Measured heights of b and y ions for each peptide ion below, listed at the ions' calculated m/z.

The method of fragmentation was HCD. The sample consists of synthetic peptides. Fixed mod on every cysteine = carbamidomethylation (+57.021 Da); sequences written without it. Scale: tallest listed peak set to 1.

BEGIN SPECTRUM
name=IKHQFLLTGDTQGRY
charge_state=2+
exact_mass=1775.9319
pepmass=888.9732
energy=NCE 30
        Peak          m/z       Height   assignment
---------------------------------------------------
           1      242.186         0.11           b2
           2      379.245         0.13           b3
           3      507.304         0.12           b4
           4      523.262         0.02           y4
           5      624.310         0.28           y5
           6      654.372         0.11           b5
           7      699.854         0.02        y12^2
           8      739.337         0.03           y6
           9      767.456         0.12           b6
          10      768.384         1.00        y13^2
          11      796.358         0.22           y7
          12      798.436         0.06        b14^2
          13      832.431         0.18        y14^2
          14      897.406         0.38           y8
          15      981.588         0.04           b8
          16     1010.490         0.40           y9
          17     1123.574         0.31          y10
          18     1153.636         0.04          b10
          19     1270.643         0.50          y11
          20     1398.701         0.35          y12
          21     1535.760         0.08          y13
END SPECTRUM

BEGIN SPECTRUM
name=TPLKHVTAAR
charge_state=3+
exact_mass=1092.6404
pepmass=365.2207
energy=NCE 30
        Peak          m/z       Height   assignment
---------------------------------------------------
           1      175.119         0.39           y1
           2      246.156         0.06           y2
           3      312.192         0.04           b3
           4      317.193         0.33           y3
           5      327.688         0.50         y6^2
           6      391.735         0.18         y7^2
           7      418.241         1.00           y4
           8      448.277         0.16         y8^2
           9      496.804         0.15         y9^2
          10      517.309         0.45           y5
          11      654.368         0.49           y6
          12      782.463         0.17           y7
END SPECTRUM

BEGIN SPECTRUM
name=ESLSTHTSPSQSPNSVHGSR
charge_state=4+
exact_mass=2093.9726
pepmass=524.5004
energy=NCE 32
        Peak          m/z       Height   assignment
---------------------------------------------------
           1      175.119         0.11           y1
           2      217.082         0.15           b2
           3      228.619         0.16         y4^2
           4      285.147         0.10         y8^3
           5      319.172         0.41           y3
           6      378.691         0.12         y7^2
           7      418.206         0.35        y12^3
           8      427.217         1.00         y8^2
           9      456.231         0.74           y4
          10      470.733         0.92         y9^2
          11      526.585         0.08        y15^3
          12      555.300         0.20           y5
          13      560.268         0.17        y16^3
          14      578.267         0.28        b11^2
          15      578.279         0.28        y11^2
          16      589.279         0.19        y17^3
          17      626.805         0.37        y12^2
          18      626.973         0.11        y18^3
          19      642.332         0.32           y6
          20      756.352         0.21           b7
          21      756.375         0.21           y7
          22      853.427         0.70           y8
          23      940.437         0.31           b9
          24      940.460         0.31           y9
END SPECTRUM

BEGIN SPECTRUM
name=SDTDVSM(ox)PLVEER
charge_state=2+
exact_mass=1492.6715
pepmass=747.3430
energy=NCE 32
        Peak          m/z       Height   assignment
---------------------------------------------------
           1      175.119         0.11           y1
           2      203.066         0.30           b2
           3      304.114         0.10           b3
           4      304.162         0.18           y2
           5      371.708         0.02         y6^2
           6      419.141         0.39           b4
           7      433.204         0.23           y3
           8      445.226         0.03         y7^2
           9      488.742         0.01         y8^2
          10      518.209         0.10           b5
          11      532.273         0.11           y4
          12      538.276         0.01         y9^2
          13      605.241         0.03           b6
          14      645.357         0.03           y5
          15      742.409         1.00           y6
          16      752.277         0.02           b7
          17      889.445         0.13           y7
          18      976.477         0.41           y8
          19     1075.545         0.06           y9
          20     1190.572         0.04          y10
          21     1291.620         0.01          y11
END SPECTRUM

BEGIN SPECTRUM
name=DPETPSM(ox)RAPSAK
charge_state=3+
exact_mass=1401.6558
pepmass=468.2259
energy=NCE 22
        Peak          m/z       Height   assignment
---------------------------------------------------
           1      147.113         0.02           y1
           2      213.087         0.22           b2
           3      218.150         0.01           y2
           4      315.190         0.01         y6^2
           5      342.130         0.18           b3
           6      388.708         0.01         y7^2
           7      402.235         0.02           y4
           8      432.224         0.04         y8^2
           9      443.177         0.15           b4
          10      473.272         0.01           y5
          11      480.750         1.00         y9^2
          12      501.221         0.01         b9^2
          13      531.274         0.76        y10^2
          14      593.264         0.01        b11^2
          15      595.795         0.94        y11^2
          16      628.782         0.02        b12^2
          17      644.322         0.05        y12^2
          18      960.493         0.01           y9
END SPECTRUM